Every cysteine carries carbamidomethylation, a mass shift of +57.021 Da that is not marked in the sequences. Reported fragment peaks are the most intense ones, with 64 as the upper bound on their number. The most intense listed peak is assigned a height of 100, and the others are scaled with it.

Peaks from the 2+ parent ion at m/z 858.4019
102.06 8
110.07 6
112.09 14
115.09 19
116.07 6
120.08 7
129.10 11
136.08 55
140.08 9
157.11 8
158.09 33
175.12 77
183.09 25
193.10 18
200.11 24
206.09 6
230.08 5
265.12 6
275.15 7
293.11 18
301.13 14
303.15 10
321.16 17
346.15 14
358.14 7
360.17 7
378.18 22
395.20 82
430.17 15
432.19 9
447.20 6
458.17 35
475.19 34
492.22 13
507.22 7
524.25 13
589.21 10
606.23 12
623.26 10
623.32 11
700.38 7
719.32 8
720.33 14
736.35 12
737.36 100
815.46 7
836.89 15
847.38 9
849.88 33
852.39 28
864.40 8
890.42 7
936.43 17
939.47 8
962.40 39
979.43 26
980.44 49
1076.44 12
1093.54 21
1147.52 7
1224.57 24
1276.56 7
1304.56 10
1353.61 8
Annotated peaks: immonium E = 102.06, immonium R-NH3 = 112.09, immonium Y = 136.08, y1-H2O = 157.11, y1-NH3 = 158.09, y1 = 175.12, b1 = 200.11, DN internal = 230.08, YE-CO internal = 265.12, YE internal = 293.11, y2-NH3 = 321.16, b2-NH3 = 346.15, QDN internal = 358.14, y3-NH3 = 378.18, y3 = 395.20, b3-NH3 = 475.19, b3 = 492.22, y4-NH3 = 507.22, y4 = 524.25, b4-NH3 = 606.23, b4 = 623.26, y5 = 623.32, b5-NH3 = 719.32, y6-NH3 = 720.33, b5 = 736.35, y6 = 737.36, b6-NH3 = 847.38, p-NH3++ = 849.88, y7 = 852.39, b6 = 864.40, b7-NH3 = 962.40, b7 = 979.43, y8 = 980.44, b8-NH3 = 1076.44, y10 = 1224.57, b10-NH3 = 1304.56, y11 = 1353.61
Possible identities:
* [Carbamyl]-RYEMLQDNVEGYR	0.99
Calculated monoisotopic mass: 1714.7733 Da; Explained intensity: 74%; Bonds covered: 11 of 12; Protein match: Nucleoprotein TPR (TPR, P12270); Protein positions: 724-736; Stretches of unproven order: G11-Y12

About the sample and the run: The sample was obtained from Homo sapiens. The proteins were cleaved with trypsin. The peptide ions were fragmented by HCD.